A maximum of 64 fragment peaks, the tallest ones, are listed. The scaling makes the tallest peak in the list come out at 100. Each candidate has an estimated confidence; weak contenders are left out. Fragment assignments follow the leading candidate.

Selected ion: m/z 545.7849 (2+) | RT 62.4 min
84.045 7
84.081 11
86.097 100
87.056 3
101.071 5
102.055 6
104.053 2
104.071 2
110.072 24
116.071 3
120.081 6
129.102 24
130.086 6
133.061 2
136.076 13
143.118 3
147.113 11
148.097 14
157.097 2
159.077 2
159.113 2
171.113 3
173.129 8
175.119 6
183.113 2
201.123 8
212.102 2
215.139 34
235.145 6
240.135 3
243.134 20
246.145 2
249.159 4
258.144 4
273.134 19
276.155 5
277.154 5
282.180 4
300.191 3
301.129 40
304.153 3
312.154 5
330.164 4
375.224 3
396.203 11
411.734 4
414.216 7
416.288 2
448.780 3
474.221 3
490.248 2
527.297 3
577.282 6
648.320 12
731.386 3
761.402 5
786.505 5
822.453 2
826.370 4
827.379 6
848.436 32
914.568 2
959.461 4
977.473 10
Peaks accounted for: 84.045 [immonium E-H2O], 84.081 [immonium K-NH3], 86.097 [immonium L/I], 102.055 [immonium E], 129.102 [y1-H2O], 130.086 [y1-NH3], 147.113 [y1], 159.077 [internal AS], 173.129 [internal SL-CO], 183.113 [internal SL-H2O], 201.123 [internal SL], 215.139 [a2], 243.134 [b2], 258.144 [y2-H2O], 276.155 [y2], 312.154 [b3-H2O], 330.164 [b3], 375.224 [y3], 490.248 [y4], 577.282 [y5], 648.320 [y6], 761.402 [y7], 848.436 [y8], 959.461 [y9-H2O], 977.473 [y9]
Peptide call: IESLASDVEK (99%)
Modifications: none
Elemental formula: C46H79N11O19
Intensity explained: 58%
Bonds covered: 9 of 9
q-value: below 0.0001

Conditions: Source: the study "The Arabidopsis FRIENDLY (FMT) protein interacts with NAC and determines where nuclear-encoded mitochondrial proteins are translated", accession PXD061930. Sample organism: Arabidopsis thaliana. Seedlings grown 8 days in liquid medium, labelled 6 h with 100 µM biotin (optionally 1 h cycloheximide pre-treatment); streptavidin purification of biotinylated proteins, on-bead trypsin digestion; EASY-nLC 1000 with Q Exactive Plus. Experimental condition: material: seedlings; time: 8 days growth, 6 h biotin labelling; medium: liquid medium; extract: streptavidin-purified biotinylated proteins, on-bead trypsin digest. Digest: trypsin. The mass spectrometer used for acquisition was Q Exactive Plus.